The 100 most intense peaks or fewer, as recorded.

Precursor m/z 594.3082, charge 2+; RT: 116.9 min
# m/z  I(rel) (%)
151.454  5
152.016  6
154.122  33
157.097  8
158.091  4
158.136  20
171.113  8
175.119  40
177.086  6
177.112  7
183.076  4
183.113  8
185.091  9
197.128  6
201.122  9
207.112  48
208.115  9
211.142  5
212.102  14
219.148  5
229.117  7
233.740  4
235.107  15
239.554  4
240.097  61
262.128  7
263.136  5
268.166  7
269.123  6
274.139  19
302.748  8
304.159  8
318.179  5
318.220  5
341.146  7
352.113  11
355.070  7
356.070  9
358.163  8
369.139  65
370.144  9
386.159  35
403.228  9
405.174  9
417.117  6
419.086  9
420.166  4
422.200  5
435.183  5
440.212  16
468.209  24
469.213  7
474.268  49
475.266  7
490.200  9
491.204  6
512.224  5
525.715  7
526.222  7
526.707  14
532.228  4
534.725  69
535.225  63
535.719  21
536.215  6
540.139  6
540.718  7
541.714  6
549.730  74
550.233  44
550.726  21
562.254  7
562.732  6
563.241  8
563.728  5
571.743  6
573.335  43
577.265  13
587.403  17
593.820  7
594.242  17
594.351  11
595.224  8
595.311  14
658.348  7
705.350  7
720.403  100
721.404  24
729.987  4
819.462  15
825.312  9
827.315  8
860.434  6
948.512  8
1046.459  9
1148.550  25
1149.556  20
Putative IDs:
1) (pyro)-QQEVFVAVER	very strong, 99%
Modified residues: cyclisation to pyroglutamate on the N-terminus
Theoretical neutral mass: 1186.5982 Da
Error: +3.0 ppm
Explained intensity: 35%
Backbone bonds with an ion: 8 of 9
Protein match: Uncharacterized protein (CHLRE_03g158600v5, A0A2K3DW79)
Location: 160-169
Protein's organism: Chlamydomonas reinhardtii
Neutral mass: 1186.602 Da
Order not shown by the fragments: Q1-Q2
Peak annotations:
| m/z | ion |
|---|---|
| 175.12 | y1 |
| 304.16 | y2 |
| 403.23 | y3 |
| 474.27 | y4 |
| 573.34 | y5 |
| 720.40 | y6 |
| 819.46 | y7 |
| 948.51 | y8 |
| 240.10 | b2 |
| 369.14 | b3 |
| 468.21 | b4 |
| 158.09 | y1-NH3 |
| 352.11 | b3-NH3 |
| 212.10 | a2 |
| 341.15 | a3 |
| 440.21 | a4 |
| 318.18 | internal FVA |
| 370.14 | b3 isotope |
| 469.21 | b4 isotope |
| 721.40 | y6 isotope |

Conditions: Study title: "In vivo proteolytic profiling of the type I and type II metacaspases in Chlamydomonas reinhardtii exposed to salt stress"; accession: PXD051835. This one is from Chlamydomonas reinhardtii. Conditions of this sample: material: cells; extract: N-terminal peptides enriched by strong cation exchange; mix: wild type (light label) and metacaspase mutant (heavy label). Protein digestion was performed with trypsin. The spectra come from Q Exactive HF, and fragmentation was by HCD.